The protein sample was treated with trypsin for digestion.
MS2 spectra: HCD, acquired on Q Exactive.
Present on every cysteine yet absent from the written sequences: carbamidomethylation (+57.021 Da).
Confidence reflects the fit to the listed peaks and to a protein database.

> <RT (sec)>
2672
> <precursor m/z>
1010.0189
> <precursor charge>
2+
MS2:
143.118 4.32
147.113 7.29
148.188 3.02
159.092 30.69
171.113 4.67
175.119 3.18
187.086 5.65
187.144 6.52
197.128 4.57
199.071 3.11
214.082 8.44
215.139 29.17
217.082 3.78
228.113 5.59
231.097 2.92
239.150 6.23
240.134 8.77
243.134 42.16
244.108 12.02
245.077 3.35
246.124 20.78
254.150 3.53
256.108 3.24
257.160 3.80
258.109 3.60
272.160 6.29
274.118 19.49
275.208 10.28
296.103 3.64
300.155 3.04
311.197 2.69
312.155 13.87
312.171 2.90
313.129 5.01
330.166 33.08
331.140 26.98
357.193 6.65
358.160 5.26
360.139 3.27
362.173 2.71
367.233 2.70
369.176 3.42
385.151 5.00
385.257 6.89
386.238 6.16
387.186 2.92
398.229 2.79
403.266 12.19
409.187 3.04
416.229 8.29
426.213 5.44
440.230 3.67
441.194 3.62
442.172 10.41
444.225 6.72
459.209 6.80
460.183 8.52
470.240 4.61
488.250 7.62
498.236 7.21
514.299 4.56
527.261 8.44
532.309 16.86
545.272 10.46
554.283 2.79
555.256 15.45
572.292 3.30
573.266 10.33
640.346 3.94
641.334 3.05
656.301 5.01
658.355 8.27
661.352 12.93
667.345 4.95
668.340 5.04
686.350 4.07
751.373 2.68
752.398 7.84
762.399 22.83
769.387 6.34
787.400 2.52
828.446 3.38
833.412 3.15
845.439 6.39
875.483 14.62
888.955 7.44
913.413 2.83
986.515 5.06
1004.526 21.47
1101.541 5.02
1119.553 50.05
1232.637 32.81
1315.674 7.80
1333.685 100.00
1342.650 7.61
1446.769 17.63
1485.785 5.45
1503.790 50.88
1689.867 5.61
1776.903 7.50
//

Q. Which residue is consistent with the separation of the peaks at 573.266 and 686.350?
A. The spacing of 113.084 matches leucine or isoleucine (L/I), whose residue mass is 113.084.

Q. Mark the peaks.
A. 147.11 y1 +K, 275.21 y2 +K, 403.27 y3 +Q, 532.31 y4 +E, 661.35 y5 +E, 762.40 y6 +T, 875.48 y7 +L, 1004.53 y8 +E, 1119.55 y9 +D, 1232.64 y10 +I, 1333.69 y11 +T, 667.35 y11(2+), 1446.77 y12 +I, 1503.79 y13 +G, 752.40 y13(2+), 1689.87 y14 +W, 845.44 y14(2+), 1776.90 y15 +S, 888.96 y15(2+), 243.13 b2 +LE, 330.17 b3 +S, 573.27 b5 +WG, 686.35 b6 +I, 787.40 b7 +T, 385.26 y3-18, 386.24 y3-17, 514.30 y4-18, 986.52 y8-18, 1101.54 y9-18, 1315.67 y11-18, 1485.79 y13-18, 312.16 b3-18, 498.24 b4-18, 555.26 b5-18, 668.34 b6-18, 769.39 b7-18, 215.14 a2, 545.27 a5, 658.36 a6, 143.12 internal GI-28, 171.11 internal GI, 199.07 internal ES-18, 217.08 internal ES, 231.10 internal TE, 244.11 internal WG, 245.08 internal DE, 246.12 internal SW-28, 254.15 internal GIT-18, 256.11 internal SW-18, 257.16 internal QK, 258.11 internal EQ, 272.16 internal GIT, 274.12 internal SW, 313.13 internal SWG-18, 331.14 internal SWG, 357.19 internal WGI, 358.16 internal IDE, 360.14 internal TEE, 444.23 internal SWGI, 459.21 internal TIDE, 460.18 internal ESWG, 159.09 immonium W

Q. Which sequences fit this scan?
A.
  LESWGITIDELTEEQKK 99%

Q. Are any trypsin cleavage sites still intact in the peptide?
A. Yes; the enzyme missed 1, after K16.

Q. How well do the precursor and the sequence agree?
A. The expected m/z is 1010.0177, making the error +1.2 ppm.